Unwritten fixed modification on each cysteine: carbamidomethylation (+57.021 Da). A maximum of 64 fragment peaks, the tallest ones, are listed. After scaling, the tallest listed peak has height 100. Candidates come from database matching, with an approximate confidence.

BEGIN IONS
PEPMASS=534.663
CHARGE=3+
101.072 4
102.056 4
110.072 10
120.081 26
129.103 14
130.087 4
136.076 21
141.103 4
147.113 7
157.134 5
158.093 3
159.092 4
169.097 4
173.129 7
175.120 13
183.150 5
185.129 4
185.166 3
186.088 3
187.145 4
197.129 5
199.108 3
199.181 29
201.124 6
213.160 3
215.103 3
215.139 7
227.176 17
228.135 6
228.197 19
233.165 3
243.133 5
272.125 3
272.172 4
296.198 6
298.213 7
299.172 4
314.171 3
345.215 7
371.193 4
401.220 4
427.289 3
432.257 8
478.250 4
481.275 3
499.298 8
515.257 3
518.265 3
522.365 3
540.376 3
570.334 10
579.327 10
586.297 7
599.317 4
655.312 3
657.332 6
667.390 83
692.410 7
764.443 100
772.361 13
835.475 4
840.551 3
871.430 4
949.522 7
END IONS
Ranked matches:
1. LLLTVLNAPPAVQPR (99%)
Modifications: none | Formula: C74H128N20O19 | Backbone bonds with an ion: 10 of 14 | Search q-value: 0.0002 | From protein: BSD domain-containing protein (Tb09.160.2240, Q38FG9) | Measured neutral mass: 1600.967 Da
Identified fragments: y1 at 175.120, y2 at 272.172, y4 at 499.298, y5 at 570.334, y6 at 667.390, y7 at 764.443, y8 at 835.475, y9 at 949.522, b2 at 227.176, b5 at 540.376, y1-17 at 158.093, b5-18 at 522.365, a2 at 199.181, AP-28 internal at 141.103, AP internal at 169.097, TV-28 internal at 173.129, VL-28 internal at 185.166, NA internal at 186.088, LT-28 internal at 187.145, LT-18 internal at 197.129, TV internal at 201.124, VL internal at 213.160, LT internal at 215.139, LN internal at 228.135, LNA internal at 299.172, LLTV internal at 427.289, imm. Q at 101.072

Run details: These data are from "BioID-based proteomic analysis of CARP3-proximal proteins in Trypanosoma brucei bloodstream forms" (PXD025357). Sample from Trypanosoma brucei. Sample conditions: material: cells; time: bloodstream form. Protein cleavage by trypsin. Instrument | Q Exactive. Multiply charged fragments may be listed at their singly charged m/z, since the data were charge-deconvoluted.